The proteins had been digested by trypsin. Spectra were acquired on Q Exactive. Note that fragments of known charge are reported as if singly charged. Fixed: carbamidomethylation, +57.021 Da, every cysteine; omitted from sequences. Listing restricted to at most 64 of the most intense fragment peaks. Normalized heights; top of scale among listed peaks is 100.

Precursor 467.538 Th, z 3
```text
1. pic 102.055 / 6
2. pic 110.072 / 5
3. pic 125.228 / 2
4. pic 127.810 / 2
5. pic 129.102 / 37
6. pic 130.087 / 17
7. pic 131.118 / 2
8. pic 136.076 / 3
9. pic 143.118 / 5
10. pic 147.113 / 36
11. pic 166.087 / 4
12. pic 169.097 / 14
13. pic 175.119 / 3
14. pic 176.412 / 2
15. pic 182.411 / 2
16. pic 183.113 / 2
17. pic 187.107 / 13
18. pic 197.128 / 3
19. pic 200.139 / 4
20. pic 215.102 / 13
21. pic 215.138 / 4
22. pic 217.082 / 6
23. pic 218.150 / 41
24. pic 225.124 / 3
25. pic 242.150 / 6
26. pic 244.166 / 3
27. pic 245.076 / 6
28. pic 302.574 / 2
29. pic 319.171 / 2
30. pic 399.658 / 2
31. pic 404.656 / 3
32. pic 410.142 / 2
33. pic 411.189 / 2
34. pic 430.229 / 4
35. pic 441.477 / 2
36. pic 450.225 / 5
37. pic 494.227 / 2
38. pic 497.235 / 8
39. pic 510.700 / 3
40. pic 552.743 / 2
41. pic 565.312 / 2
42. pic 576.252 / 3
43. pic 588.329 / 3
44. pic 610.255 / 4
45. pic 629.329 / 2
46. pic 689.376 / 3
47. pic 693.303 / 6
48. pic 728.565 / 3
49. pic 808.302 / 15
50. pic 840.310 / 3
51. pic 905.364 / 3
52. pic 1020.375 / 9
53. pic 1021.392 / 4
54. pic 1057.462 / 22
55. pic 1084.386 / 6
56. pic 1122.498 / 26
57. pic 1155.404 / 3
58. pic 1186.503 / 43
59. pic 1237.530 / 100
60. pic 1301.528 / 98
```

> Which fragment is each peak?
102.055 is immonium E, 129.102 is y1-18, 130.087 is y1-17, 136.076 is immonium Y, 147.113 is y1, 187.107 is a2, 200.139 is y2-18, 215.102 is b2, 217.082 is int DE-28, 218.150 is y2, 245.076 is int DE, 430.229 is y4-64, 494.227 is y4, 1057.462 is y8, 1122.498 is y9-64, 1186.503 is y9, 1237.530 is y10-64, 1301.528 is y10

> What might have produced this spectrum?
VDEERYDM[+15.9949]EAK - 99%

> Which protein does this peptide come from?
Troponin I type 2a (Skeletal, fast), tandem duplicate 4 isoform X1 (tnni2a.4, A0A8M2BA47), residues 73 to 83.

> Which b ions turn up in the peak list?
b2.